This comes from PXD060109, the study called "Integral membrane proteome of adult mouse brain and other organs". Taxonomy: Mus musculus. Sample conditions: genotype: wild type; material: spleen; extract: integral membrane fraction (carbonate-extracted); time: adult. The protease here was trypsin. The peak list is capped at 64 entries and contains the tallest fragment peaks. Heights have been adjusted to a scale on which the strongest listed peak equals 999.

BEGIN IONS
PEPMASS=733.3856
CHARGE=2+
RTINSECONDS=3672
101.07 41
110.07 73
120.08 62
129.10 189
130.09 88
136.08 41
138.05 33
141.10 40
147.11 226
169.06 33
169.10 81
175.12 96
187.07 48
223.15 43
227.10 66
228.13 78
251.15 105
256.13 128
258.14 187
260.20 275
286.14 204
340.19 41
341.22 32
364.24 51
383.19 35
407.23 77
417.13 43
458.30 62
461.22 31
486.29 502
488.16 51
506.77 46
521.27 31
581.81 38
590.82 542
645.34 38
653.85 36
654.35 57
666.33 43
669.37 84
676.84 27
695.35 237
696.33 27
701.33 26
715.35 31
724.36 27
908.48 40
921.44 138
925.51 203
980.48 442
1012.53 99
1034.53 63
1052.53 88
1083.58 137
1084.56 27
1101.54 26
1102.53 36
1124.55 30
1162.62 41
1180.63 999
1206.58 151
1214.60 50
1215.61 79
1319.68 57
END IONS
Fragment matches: 147.11 = y_1 | 260.20 = y_2 | 486.29 = y_4 | 925.51 = y_8 | 1012.53 = y_9 | 506.77 = y_9^2+ | 1083.58 = y_10 | 1180.63 = y_11 | 590.82 = y_11^2+ | 187.07 = b_2 | 286.14 = b_3 | 383.19 = b_4 | 980.48 = b_10 | 1206.58 = b_12 | 129.10 = y_1-18 | 130.09 = y_1-17 | 908.48 = y_8-17 | 1162.62 = y_11-18 | 581.81 = y_11-18^2+ | 169.06 = b_2-18 | 258.14 = a_3 | 141.10 = int PA-28 | 169.10 = int PA | 227.10 = int PE | 256.13 = int PAS | 340.19 = int PEL
Putative peptide: (+27.99)-SAVPASPARDPELK (85%); else another sequence or form (15%)
Mass error: -0.4 ppm
Explained intensity: 69%
Cleavages seen: 8 of 13
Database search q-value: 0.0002
Organism: Mus musculus
Observed mass: 1464.757 Da
Order not shown by the fragments: S1-A2, P7-D10, P11-E12